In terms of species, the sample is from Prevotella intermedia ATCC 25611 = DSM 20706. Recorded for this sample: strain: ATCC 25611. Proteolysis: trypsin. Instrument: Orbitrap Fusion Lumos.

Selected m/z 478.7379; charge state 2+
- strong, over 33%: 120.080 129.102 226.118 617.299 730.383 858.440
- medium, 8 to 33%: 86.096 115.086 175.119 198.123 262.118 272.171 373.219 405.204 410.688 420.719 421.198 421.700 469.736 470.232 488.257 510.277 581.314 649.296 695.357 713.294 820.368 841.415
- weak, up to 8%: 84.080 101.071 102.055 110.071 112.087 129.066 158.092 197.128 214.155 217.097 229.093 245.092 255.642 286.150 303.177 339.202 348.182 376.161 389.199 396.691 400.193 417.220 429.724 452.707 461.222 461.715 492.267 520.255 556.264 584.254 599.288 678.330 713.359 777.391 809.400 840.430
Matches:
- FNNAHTPR (prob. 0.99)
Modifications: none; Theoretical neutral mass: 955.4624 Da; Mass error: -1.2 ppm; Neutral mass: 955.461 Da; Cleavage: one end was not made by the enzyme; Stretches of unproven order: none
Identified fragments: {"y1": 175.119, "y2": 272.171, "y3": 373.219, "y4": 510.277, "y4 2+": 255.642, "y5": 581.314, "y6": 695.357, "y6 2+": 348.182, "y7": 809.400, "y7 2+": 405.204, "b2": 262.118, "b3": 376.161, "b5": 584.254, "y1-NH3": 158.092, "y4-H2O": 492.267, "y6-NH3": 678.330, "y7-NH3 2+": 396.691, "b2-NH3": 245.092, "a5": 556.264, "precursor-H2O 2+": 469.736, "immonium H": 110.071, "immonium R-NH3": 112.087, "immonium F": 120.080}